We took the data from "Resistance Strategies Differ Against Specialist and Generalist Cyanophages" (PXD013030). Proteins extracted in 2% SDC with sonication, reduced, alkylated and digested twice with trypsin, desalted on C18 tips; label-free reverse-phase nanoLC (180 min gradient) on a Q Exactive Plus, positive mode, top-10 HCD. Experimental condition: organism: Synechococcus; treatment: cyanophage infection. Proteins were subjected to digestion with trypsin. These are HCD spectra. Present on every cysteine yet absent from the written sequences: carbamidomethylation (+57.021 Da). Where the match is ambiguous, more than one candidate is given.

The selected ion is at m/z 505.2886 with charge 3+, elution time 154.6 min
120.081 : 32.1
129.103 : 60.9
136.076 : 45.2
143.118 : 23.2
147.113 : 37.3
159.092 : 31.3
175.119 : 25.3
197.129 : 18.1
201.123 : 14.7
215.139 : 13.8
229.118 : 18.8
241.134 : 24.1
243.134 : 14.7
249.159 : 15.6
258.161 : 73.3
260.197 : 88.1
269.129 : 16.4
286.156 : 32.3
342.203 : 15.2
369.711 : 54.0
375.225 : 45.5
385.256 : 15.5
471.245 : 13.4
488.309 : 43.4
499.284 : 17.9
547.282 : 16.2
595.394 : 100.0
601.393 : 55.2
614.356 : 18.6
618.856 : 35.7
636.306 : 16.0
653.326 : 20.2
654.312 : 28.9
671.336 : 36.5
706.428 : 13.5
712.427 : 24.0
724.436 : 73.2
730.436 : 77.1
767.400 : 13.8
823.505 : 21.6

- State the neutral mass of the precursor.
  The expression (m/z − 1.00728) × 3 evaluates to 1512.844 Da.

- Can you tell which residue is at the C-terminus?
  K, that is, lysine.

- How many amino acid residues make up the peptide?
  Peptide length = 13 residues.

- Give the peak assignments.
  129.103 = y1-H2O | 147.113 = y1 | 260.197 = y2 | 342.203 = int(LID) | 375.225 = y3 | 471.245 = int(ELID) | 488.309 = y4 | 499.284 = precursor-H2O^3 | 601.393 = y5 | 653.326 = b6-H2O | 654.312 = b6-NH3 | 671.336 = b6 | 712.427 = y6-H2O | 730.436 = y6 | 767.400 = b7-NH3

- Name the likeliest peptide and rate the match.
  QIKDEGIELIDLK - very high